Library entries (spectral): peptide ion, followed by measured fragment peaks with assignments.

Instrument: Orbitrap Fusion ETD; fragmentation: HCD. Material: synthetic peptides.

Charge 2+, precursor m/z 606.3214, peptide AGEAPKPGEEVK
101.071;27 a2
102.056;102 immonium E
129.067;181 b2
129.103;279 y1-H2O
130.087;144 y1-NH3
141.103;23 internal AP-CO
147.114;337 y1
169.099;42 internal AP
187.072;73 internal GE
201.088;170 internal EA
226.156;453 internal PK
228.172;26 y2-H2O
230.115;50 a3
240.100;12 b3-H2O
246.183;365 y2
258.078;12
258.110;694 b3
283.142;32
284.125;54 internal PGE
297.193;55 internal APK
301.153;75 a4
311.137;26 b4-H2O
312.123;22
329.148;222 b4
357.214;44 y3-H2O
375.226;43 y3
393.723;45 y7^2
413.168;95 internal PGEE
426.201;31 b5
442.251;229 y8^2
477.769;361 y9^2
484.240;26
509.274;54 internal PKPGE
512.238;78 internal PGEEV
533.287;53 y10-H2O^2
541.271;12
542.291;92 y10^2
554.294;42 b6
561.289;28 y5
570.802;189 y11^2
597.317;85 p-H2O^2
610.319;19
638.319;222 internal PKPGEE
640.333;67 y6-H2O
658.344;902 y6
668.334;12
695.340;28
709.364;72
737.388;194
755.402;26
786.442;109 y7
808.424;32
811.402;13
837.413;48 b9
865.479;45 y8-H2O
883.494;999 y8
895.419;13
938.460;24 a10
948.460;23
954.530;114 y9
966.460;412 b10
1037.523;48 a11
1065.531;172 b11
1083.551;30
Chance of being right: 99%

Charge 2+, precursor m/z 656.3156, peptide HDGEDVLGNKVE
110.072;741 immonium H
129.103;999
130.086;100
141.103;53
147.114;191
175.120;247
178.220;108
199.108;95
209.093;50
212.104;95
226.120;447
226.157;51
227.103;90
243.145;112 internal NK
244.167;87
246.182;59
247.130;114 y2
253.095;570 b2
269.113;80
270.110;51
283.141;569
300.164;99 internal GNK
322.207;240
375.225;124 y3
396.229;131
399.235;132 internal GNKV
439.160;106 b4
524.249;120 b10-H2O^2
534.749;94
536.176;110 b5-H2O
546.292;111 y5
554.186;367 b5
560.281;59
563.293;51
568.791;158
573.785;283 b11-H2O^2
582.789;627 b11^2
592.310;51
625.263;153 a6
630.338;113
635.245;104 b6-H2O
638.340;166
647.326;260
647.808;211 p-NH3^2
648.318;56 p-NH3^2 iso1
653.255;685 b6
659.383;96 y6
738.347;106 a7
766.343;647 b7
823.362;284 b8
840.481;112
842.480;231
885.473;58
912.483;89
920.389;93 b9-NH3
937.408;410 b9
954.433;118
1009.488;57
1027.515;162
1029.531;54
1059.530;159 y10
1065.495;227 b10
1174.558;121 y11
1183.592;81
Chance of being right: 99%